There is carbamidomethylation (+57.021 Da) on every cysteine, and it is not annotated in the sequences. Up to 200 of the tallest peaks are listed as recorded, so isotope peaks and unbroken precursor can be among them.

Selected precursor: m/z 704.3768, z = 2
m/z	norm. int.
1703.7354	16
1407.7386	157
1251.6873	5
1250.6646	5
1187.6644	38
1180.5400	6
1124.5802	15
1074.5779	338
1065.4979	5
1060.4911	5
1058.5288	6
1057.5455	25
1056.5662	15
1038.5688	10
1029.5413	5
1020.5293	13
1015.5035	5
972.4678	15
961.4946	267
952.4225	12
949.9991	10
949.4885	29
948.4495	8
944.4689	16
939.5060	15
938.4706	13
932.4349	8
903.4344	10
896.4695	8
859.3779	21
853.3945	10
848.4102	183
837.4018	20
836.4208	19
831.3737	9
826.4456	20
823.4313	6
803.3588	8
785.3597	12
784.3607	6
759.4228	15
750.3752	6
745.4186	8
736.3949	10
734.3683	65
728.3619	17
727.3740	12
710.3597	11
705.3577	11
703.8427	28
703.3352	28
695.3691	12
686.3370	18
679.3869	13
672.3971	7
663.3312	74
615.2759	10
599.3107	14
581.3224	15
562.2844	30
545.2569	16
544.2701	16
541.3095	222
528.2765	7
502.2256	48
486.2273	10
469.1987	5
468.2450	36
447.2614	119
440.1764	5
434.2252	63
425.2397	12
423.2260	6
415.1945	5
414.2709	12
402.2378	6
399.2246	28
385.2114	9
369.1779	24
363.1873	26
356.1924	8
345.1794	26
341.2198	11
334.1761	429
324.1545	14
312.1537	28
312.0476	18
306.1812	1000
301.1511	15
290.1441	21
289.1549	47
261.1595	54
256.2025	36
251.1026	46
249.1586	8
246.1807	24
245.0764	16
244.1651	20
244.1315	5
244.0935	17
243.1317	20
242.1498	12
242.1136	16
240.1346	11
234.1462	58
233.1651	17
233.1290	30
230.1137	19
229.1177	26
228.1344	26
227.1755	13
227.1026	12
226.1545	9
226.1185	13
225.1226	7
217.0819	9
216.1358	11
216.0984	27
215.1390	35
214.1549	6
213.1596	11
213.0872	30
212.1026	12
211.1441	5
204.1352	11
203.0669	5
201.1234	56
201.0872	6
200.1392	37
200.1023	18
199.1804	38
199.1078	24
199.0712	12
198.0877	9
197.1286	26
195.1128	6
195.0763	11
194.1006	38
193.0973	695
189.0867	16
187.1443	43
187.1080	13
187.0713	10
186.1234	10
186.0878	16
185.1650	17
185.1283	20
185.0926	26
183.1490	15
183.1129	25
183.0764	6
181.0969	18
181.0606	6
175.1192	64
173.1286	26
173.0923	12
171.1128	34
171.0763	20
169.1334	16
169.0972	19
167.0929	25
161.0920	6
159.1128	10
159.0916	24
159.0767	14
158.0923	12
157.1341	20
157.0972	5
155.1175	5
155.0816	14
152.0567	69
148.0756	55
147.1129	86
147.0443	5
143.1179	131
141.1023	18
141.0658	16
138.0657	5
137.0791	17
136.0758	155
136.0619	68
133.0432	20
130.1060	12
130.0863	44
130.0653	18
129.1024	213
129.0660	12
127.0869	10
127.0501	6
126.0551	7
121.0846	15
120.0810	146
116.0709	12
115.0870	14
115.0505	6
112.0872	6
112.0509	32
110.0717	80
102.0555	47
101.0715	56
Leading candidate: SVFLQVAQTMGAR
Probability: 75%
Observed mass: 1406.739 Da
Assigned peaks: 101.0715 Imm-Q, 112.0872 Imm-R-NH3, 120.0810 Imm-F, 121.0846 Imm-F iso1, 158.0923 y1-NH3, 159.1128 a2, 169.0972 b2-H2O, 175.1192 y1, 187.1080 b2, 301.1511 int AQT, 306.1812 a3, 334.1761 b3, 341.2198 int LQV, 434.2252 y4, 447.2614 b4, 663.3312 y6, 695.3691 precursor-H2O²⁺, 734.3683 y7, 745.4186 b7, 944.4689 y9-NH3, 961.4946 y9, 1056.5662 y10-H2O, 1057.5455 y10-NH3, 1074.5779 y10

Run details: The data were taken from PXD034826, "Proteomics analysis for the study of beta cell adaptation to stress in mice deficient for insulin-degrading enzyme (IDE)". Origin (species): Mus musculus. Sample conditions: strain: NOD; material: pancreatic islets. Proteins were proteolysed with trypsin. The experiment used timsTOF as its mass spectrometer. Note that fragments of known charge are reported as if singly charged.